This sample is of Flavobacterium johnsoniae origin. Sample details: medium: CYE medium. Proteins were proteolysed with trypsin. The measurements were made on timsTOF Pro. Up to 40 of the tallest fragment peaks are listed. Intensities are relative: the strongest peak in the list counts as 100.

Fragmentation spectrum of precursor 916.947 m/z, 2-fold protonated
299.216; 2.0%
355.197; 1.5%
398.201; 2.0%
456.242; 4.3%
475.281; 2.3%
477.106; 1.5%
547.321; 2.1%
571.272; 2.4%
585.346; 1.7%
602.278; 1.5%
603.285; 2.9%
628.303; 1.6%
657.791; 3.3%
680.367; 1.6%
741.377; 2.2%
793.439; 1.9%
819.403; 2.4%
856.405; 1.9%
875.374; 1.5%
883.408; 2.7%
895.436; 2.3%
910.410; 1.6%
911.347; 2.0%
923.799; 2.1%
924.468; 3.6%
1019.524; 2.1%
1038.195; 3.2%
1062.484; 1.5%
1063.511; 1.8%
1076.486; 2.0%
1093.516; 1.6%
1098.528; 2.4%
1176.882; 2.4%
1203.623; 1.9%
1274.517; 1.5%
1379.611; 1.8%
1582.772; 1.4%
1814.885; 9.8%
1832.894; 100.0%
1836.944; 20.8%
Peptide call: TPTGVDGLDEITEGGFPK
Certainty: highly likely, 90%
Elemental formula: C80H125N19O30
Calculated mass: 1831.8840 Da
Intensity explained: 54%
Cleavages seen: 5 of 17
Protein: non-specific serine/threonine protein kinase (SAMN05444388_11859, A0A1M5VMB7)
Position in protein: 15-32
Protein's organism: Flavobacterium johnsoniae
Measured neutral mass: 1831.879 Da
Order not fixed by the main ion series: T1-V5, G7-L8, E10-I11, T12-K18
Labelled peaks: 456.242 b(5); 571.272 b(6); 741.377 b(8); 856.405 b(9); 1098.528 b(11); 1832.894 p